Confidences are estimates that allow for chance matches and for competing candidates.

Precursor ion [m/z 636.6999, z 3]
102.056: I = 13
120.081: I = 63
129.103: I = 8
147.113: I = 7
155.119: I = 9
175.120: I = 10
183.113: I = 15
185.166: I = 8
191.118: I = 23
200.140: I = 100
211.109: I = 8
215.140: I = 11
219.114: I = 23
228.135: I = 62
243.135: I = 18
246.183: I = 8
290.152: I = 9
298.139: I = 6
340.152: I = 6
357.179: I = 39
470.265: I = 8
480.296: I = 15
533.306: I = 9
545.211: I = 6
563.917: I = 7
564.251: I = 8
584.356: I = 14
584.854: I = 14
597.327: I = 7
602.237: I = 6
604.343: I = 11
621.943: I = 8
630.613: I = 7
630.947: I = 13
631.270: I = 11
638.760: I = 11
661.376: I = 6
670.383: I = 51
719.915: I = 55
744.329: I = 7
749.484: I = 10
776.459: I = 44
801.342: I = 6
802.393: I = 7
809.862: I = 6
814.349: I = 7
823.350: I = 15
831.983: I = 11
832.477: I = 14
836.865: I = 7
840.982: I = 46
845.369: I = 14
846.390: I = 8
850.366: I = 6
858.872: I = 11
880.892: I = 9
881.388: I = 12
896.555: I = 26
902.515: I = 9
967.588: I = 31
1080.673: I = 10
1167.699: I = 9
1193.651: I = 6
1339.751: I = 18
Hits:
* NLELVGDSLAFLRPHVK | very high
Molecular formula: C87H142N24O24
Error: +7.8 ppm
Protein: Citramalate synthase (C3Y92_08155, A0A4P6HJ41)
Position in protein: 122-138
Measured neutral mass: 1907.078 Da
Residues the ladder does not order: N1-L2, G6-D7, L12-R13, P14-H15
Peak labels: 147.113: y1 | 246.183: y2 | 480.296: y4 | 749.484: y6 | 896.555: y7 | 967.588: y8 | 1080.673: y9 | 1167.699: y10 | 584.356: y10^2 | 1339.751: y12 | 670.383: y12^2 | 719.915: y13^2 | 776.459: y14^2 | 840.982: y15^2 | 228.135: b2 | 357.179: b3 | 470.265: b4 | 129.103: y1-18 | 661.376: y12-18^2 | 831.983: y15-18^2 | 211.109: b2-17 | 340.152: b3-17 | 200.140: a2 | 191.118: internal AF-28 | 215.140: internal LE-28 | 219.114: internal AF | 243.135: internal LE | 102.056: imm. E | 120.081: imm. F | 584.854: y10^2 iso1

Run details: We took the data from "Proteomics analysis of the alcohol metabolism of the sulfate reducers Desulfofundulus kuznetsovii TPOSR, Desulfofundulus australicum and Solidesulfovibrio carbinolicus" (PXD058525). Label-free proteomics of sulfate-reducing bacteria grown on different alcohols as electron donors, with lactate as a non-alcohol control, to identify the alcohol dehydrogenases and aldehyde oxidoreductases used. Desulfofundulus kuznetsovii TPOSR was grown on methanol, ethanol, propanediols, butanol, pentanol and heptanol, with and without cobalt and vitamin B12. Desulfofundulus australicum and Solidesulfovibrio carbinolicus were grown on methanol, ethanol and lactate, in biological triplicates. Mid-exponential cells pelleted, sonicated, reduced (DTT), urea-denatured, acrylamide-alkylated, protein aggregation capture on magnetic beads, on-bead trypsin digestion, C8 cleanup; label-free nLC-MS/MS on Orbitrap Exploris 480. The sample: material: cells; genotype: wild type; treatment: electron donor: methanol; dose: 20 mM; medium: sulfate basal medium with cobalt and vitamin B12; time: mid-exponential phase. The protein sample was treated with trypsin for digestion. Setup: Orbitrap Exploris 480, HCD.